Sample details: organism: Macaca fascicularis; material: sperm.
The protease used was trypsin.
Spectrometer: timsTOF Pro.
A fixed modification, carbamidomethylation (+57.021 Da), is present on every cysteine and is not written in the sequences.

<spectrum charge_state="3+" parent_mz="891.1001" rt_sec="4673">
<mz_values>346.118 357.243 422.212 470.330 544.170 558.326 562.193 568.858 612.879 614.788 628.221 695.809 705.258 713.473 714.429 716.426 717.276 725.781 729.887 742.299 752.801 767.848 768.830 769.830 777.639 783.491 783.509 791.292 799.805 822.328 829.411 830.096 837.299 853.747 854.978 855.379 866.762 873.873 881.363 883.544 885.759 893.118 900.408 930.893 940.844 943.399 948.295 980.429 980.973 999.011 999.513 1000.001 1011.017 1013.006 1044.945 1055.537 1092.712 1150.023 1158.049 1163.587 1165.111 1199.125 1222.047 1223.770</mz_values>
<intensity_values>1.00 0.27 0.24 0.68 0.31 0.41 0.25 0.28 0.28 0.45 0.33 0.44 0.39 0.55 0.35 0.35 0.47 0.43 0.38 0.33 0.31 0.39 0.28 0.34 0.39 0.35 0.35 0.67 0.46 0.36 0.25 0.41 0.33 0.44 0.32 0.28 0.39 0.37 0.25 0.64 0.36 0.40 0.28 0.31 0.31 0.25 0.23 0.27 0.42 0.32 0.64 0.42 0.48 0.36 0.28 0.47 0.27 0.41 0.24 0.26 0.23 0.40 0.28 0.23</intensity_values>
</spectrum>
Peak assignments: 357.24 (y3), 470.33 (y4), 783.49 (y7), 1092.71 (y10), 854.98 (y15^2), 999.01 (y18^2), 1163.59 (y21^2), 829.41 (y22^3), 346.12 (b3), 562.19 (b5), 980.43 (b18^2), 1044.95 (b19^2), 1158.05 (b21^2), 999.51 (y18^2 iso1)
Top candidate: GQCSEICGANHSFMPIVAELIPLK
Certainty: 0.90
Mods: only the fixed ones
Explained intensity: 23%
Backbone bonds with an ion: 11 of 23
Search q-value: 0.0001
Specificity: one end was not made by the enzyme
Order taken from the database: G1-Q2, S4-E5, C7-A9, N10-M14, P15-V17, P22-K24